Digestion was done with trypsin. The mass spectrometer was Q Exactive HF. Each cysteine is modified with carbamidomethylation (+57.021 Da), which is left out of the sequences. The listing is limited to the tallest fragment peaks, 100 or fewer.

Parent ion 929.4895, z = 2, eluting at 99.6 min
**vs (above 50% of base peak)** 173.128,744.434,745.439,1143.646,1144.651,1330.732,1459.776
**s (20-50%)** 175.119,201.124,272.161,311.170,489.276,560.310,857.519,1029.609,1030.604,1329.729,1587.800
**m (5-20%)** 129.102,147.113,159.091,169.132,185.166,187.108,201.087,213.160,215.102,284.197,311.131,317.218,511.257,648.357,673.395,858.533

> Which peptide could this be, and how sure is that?
SLAGAEWNTAIALASAGVR (fairly confident, 90%)

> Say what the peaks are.
a(2)+ (173.128) | y(12)+ (1143.646) | y(8)+ (744.434) | y(11)+ M+1 (1030.604) | b(2)+ (201.124) | y(1)+ (175.119) | y(11)+ (1029.609) | y(6)+ (560.310) | y(13)+ (1329.729) | y(9)+ (857.519) | b(4)-H2O+ (311.170) | y(5)+ (489.276) | b(3)+ (272.161) | y(7)+ (673.395) | b(6)-H2O+ (511.257) | int(AE) (201.087) | imm(W) (159.091)

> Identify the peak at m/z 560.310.
m/z 560.310 = y(6)+; the last 6 residues (ASAGVR), charge 1+.

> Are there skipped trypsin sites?
None were missed.